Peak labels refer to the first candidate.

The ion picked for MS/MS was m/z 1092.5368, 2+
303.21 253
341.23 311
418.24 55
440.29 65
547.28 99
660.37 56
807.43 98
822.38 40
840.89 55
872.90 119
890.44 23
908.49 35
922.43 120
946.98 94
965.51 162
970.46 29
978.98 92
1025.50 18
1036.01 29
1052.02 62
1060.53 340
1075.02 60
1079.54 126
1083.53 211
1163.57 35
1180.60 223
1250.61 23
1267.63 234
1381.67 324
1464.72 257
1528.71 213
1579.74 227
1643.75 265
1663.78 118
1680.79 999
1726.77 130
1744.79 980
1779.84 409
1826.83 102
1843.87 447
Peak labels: 303.21 y2 | 418.24 y3 | 547.28 y4 | 660.37 y5 | 807.43 y6 | 908.49 y7 | 965.51 y8 | 1079.54 y9 | 1180.60 y10 | 1267.63 y11 | 1381.67 y12 | 1528.71 y13 | 1643.75 y14 | 822.38 y14^2+ | 1744.79 y15 | 872.90 y15^2+ | 1843.87 y16 | 922.43 y16^2+ | 978.98 y17^2+ | 440.29 b4 | 1163.57 y10-17 | 1250.61 y11-17 | 1464.72 y13-64 | 1579.74 y14-64 | 1680.79 y15-64 | 1726.77 y15-18 | 840.89 y15-64^2+ | 1779.84 y16-64 | 1826.83 y16-17 | 946.98 y17-64^2+ | 970.46 y17-17^2+ | 1060.53 p-64^2+ | 1083.53 p-18^2+
Rank 1: NLLVTDM[+15.9949]NSTNGTFIEDKR - 99%
PTMs: oxidation on M7 | Theoretical neutral mass: 2183.0528 Da | Precursor error: +2.8 ppm | Backbone bonds with an ion: 16 of 18 | Residues the ladder does not order: N1-L2, K18-R19

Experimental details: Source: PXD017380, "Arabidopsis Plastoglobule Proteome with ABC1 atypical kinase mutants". Taxon: Arabidopsis thaliana. Sample conditions: strain: Col-0; time: 2.5 weeks growth; medium: soil, 16 hour photoperiod. Digestion was done with trypsin. Instrument of acquisition: Q Exactive.